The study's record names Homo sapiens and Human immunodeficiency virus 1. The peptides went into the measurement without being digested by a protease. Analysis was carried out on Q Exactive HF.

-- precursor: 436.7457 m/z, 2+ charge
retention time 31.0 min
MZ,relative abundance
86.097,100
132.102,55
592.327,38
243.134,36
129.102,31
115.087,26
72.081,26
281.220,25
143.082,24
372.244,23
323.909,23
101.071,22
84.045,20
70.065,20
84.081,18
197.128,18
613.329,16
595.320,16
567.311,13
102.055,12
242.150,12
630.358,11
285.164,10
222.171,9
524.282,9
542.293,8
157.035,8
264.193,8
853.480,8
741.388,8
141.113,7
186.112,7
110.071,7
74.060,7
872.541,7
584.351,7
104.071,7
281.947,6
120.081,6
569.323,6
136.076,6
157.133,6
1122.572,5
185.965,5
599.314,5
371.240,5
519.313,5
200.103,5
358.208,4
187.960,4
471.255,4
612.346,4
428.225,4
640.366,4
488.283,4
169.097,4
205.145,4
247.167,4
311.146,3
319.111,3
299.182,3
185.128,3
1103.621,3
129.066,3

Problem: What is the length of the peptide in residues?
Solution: It has 9 residues.

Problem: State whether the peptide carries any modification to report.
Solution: No, nothing to report.

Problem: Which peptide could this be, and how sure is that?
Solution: AAKSPSAQL
ID confidence: 99%

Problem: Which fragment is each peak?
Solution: 132.102 [y1], 143.082 [b2], 358.208 [b4], 542.293 [b6], 613.329 [b7], 741.388 [b8], 242.150 [y2-H2O], 243.134 [y2-NH3], 524.282 [b6-H2O], 595.320 [b7-H2O], 115.087 [a2], 70.065 [imm. P], 84.045 [imm. Q-NH3], 84.081 [imm. K-NH3], 86.097 [imm. L/I], 101.071 [imm. Q]